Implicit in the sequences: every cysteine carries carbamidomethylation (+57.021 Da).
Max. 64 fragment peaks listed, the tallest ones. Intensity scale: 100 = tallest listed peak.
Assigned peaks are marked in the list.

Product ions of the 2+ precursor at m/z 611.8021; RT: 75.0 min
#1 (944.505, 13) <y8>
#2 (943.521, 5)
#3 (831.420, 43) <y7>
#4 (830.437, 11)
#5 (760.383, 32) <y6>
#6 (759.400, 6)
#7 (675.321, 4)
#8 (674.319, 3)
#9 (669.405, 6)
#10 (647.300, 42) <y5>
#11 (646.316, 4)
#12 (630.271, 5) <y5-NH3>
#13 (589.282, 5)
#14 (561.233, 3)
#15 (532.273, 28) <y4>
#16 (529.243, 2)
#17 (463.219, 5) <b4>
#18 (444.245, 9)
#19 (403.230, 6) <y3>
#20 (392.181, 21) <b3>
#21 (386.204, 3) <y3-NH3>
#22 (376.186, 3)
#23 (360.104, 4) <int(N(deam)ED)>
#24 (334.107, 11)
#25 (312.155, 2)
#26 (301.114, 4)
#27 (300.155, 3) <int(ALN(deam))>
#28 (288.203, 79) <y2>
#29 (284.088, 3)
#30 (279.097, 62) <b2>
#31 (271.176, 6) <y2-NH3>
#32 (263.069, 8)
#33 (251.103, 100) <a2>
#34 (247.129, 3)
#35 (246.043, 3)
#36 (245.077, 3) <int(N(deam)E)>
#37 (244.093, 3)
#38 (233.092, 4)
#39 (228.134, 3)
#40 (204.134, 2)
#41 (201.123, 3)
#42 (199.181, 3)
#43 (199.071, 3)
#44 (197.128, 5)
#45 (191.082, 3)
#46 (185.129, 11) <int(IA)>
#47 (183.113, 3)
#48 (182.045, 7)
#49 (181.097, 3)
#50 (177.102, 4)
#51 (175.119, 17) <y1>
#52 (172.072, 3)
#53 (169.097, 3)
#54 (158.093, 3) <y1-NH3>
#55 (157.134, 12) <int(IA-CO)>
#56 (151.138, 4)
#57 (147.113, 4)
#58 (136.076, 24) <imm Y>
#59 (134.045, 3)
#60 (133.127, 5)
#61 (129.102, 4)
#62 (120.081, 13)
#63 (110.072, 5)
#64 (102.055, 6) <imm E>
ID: DYIALN(deam)EDLR - moderate; else DYLALN(deam)EDLR - very weak
Measured neutral mass: 1221.590 Da

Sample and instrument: In terms of species, the sample is from Homo sapiens. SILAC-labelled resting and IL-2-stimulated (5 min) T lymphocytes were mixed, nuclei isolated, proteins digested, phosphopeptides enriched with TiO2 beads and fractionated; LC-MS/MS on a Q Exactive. The sample: material: T lymphocyte nuclei; extract: TiO2 phosphopeptide enrichment; silac mix: resting vs IL-2 stimulated 5 min. The peptides result from digestion with trypsin. Tandem mass spectra were obtained by HCD.